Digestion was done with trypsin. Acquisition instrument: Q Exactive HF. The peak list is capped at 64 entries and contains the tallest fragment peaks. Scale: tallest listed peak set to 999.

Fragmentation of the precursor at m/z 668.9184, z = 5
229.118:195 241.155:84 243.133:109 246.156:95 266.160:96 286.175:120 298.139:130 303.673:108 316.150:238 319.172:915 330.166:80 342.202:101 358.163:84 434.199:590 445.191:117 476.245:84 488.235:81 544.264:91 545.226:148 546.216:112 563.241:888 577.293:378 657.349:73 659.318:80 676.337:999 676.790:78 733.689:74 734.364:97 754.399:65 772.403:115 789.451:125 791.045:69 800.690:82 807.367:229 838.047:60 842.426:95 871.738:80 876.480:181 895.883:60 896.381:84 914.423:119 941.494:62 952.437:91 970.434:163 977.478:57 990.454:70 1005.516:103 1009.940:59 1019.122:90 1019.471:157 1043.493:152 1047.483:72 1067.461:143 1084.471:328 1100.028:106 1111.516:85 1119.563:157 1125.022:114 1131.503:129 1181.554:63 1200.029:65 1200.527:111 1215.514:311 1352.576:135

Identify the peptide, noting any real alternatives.
TALSDIEVIHKDVEGAFYHMNYMLEDGSR (prob. 0.99)

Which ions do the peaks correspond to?
229.118 -> int(DI); 243.133 -> int(IE); 266.160 -> int(HK); 286.175 -> b3+; 298.139 -> int(LSD-H2O); 316.150 -> int(LSD); 319.172 -> y3+; 342.202 -> int(IEV); 358.163 -> int(DIE); 434.199 -> y4+; 445.191 -> int(SDIE); 488.235 -> b5+; 545.226 -> y5-H2O+; 546.216 -> y5-NH3+; 563.241 -> y5+; 676.790 -> y11++; 791.045 -> b21+++; 807.367 -> y7+; 838.047 -> y21+++; 895.883 -> y15++; 896.381 -> y15++ M+1; 970.434 -> y8+; 1009.940 -> y17++; 1067.461 -> y18++; 1084.471 -> y9+; 1131.503 -> y19++; 1200.029 -> y20++; 1200.527 -> y20++ M+1; 1215.514 -> y10+; 1352.576 -> y11+

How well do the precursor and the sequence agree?
The theoretical value, m/z 668.9181, yields a relative error of +0.5 ppm.